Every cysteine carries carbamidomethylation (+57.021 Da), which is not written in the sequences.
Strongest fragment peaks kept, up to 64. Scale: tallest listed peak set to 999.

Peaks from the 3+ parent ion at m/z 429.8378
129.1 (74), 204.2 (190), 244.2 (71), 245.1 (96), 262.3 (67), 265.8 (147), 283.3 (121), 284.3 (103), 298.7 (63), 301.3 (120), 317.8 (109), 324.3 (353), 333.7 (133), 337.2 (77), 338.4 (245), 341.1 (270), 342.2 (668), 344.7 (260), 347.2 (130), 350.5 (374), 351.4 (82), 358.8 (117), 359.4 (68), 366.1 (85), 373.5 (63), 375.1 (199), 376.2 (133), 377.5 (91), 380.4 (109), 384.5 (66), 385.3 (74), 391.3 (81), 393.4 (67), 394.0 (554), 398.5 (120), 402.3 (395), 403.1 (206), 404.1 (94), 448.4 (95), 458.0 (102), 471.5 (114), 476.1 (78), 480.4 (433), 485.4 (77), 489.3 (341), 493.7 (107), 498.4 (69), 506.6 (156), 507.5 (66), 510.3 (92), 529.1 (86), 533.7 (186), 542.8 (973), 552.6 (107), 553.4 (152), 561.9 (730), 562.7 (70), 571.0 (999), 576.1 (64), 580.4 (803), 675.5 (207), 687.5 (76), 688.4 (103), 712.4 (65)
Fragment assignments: y2 (204.2), y5 (576.1), y8++ (489.3), y9++ (571.0), b7++ (485.4), b8++ (542.8), y1-H2O (129.1), y4 or b3 (448.4)
Sequence: FYHPEKEDGK and a calcium ion in place of two protons (+37.947 Da), position not fixed by the fragments, probability 90%
Protein's organism: Homo sapiens
Precursor neutral mass: 1286.492 Da

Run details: The specimen is from Homo sapiens. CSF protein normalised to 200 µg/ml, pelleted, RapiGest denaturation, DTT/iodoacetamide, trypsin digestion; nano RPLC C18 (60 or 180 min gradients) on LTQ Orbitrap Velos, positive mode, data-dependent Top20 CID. The sample: material: cerebrospinal fluid; clinical group: pneumococcal meningitis; time: hospital admission, before antibiotics. The digest was prepared with trypsin. Fragmented by CID. Fragments were measured at unit resolution, so match them within 0.5 m/z.